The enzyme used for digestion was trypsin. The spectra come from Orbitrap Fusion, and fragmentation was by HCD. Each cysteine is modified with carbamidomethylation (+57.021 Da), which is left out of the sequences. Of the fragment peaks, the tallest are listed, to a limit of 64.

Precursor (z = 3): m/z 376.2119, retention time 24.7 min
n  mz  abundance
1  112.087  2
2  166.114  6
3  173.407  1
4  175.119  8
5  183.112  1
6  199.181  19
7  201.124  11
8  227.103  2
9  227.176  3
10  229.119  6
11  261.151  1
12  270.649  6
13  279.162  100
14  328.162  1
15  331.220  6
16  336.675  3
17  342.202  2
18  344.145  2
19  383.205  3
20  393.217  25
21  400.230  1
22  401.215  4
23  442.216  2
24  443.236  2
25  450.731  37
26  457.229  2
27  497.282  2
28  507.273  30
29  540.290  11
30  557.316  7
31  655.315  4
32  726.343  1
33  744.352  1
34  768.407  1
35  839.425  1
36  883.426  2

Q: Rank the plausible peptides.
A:
* IIDLDPQ(+0.98)RR, secure, 99%

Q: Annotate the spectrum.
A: 279.16 -> y4++, 450.73 -> y7++, 507.27 -> y8++, 393.22 -> y6++, 199.18 -> a2, 201.12 -> int. ID-CO, 540.29 -> y4-NH3, 175.12 -> y1, 557.32 -> y4, 229.12 -> int. ID, 270.65 -> y4-NH3++, 166.11 -> y2++, 331.22 -> y2, 655.32 -> y5-NH3, 336.68 -> y5++, 227.18 -> b2, 383.21 -> int. PQ(+0.98)R, 457.23 -> int. IDLD, 342.20 -> b3, 227.10 -> int. PQ(+0.98), 344.15 -> int. DLD, 442.22 -> y7-NH3++, 112.09 -> imm R-NH3, 883.43 -> y7-NH3, 443.24 -> y3-NH3, 328.16 -> y5-NH3++, 768.41 -> y6-NH3

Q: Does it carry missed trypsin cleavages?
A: 1, C-terminal to R8.